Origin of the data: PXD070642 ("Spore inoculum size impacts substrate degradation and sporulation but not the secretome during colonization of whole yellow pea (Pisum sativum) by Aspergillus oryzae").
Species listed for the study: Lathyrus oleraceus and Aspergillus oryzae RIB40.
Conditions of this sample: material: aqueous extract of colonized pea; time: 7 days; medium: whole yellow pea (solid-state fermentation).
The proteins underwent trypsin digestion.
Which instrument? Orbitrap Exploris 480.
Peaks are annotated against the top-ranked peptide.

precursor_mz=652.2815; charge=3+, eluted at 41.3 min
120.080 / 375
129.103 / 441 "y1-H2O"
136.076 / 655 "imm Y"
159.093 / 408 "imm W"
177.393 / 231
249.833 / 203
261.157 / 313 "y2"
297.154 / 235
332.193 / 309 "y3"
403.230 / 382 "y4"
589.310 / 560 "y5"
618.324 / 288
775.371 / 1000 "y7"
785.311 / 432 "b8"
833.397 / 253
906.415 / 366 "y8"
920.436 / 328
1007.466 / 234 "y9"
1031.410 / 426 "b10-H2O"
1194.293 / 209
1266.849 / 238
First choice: AGDTHSTDYTMGEWAANK
Conf.: strong, 90%
Modified residues: none
Elemental formula: C82H119N23O31S
Theoretical neutral mass: 1953.8163 Da
Error: +3.3 ppm
From protein: Extracellular metalloproteinase NpI (NpI, Q2U1G7)
Organism: Aspergillus oryzae
Precursor neutral mass: 1953.823 Da
Order not fixed by the main ion series: A1-D8, G12-E13, N17-K18